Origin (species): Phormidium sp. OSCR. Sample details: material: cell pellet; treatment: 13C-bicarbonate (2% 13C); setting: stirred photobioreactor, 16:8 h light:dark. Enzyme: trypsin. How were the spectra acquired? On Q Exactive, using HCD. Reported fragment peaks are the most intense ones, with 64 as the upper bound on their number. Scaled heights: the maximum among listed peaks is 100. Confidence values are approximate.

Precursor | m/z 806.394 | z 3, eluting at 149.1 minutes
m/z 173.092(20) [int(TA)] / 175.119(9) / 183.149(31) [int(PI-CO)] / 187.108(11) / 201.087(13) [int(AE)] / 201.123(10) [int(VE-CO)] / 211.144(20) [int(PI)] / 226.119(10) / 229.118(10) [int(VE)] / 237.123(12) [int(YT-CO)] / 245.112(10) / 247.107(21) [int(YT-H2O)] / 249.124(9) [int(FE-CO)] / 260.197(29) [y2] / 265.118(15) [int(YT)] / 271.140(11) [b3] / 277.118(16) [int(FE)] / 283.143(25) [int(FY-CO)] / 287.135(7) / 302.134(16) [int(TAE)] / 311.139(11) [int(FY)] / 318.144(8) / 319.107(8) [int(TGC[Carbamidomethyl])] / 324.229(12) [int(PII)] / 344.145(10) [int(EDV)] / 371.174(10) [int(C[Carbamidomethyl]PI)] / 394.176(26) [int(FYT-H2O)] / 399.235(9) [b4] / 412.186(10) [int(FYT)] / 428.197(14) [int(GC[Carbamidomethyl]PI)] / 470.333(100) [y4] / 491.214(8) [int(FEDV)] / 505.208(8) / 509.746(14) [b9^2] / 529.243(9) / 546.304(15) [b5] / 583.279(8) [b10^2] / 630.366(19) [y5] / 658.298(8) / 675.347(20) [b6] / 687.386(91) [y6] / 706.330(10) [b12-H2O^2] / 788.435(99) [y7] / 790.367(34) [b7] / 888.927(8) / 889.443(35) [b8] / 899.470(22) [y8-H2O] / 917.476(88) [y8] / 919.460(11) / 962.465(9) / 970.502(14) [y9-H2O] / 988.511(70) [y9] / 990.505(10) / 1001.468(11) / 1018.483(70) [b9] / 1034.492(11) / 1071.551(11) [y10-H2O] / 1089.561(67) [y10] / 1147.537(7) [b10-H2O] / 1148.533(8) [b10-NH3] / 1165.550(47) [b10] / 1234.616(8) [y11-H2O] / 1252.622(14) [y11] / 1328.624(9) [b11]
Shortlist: {"VGNKFEDVEFYTAETGC[Carbamidomethyl]PIIK": 0.99}
Modifications: carbamidomethylation on C17; Theoretical neutral mass: 2416.1621 Da; Bonds covered: 16 of 20; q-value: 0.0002; Neutral mass: 2416.160 Da; Residues whose order the peaks leave open: V1-N3, P18-I19, I20-K21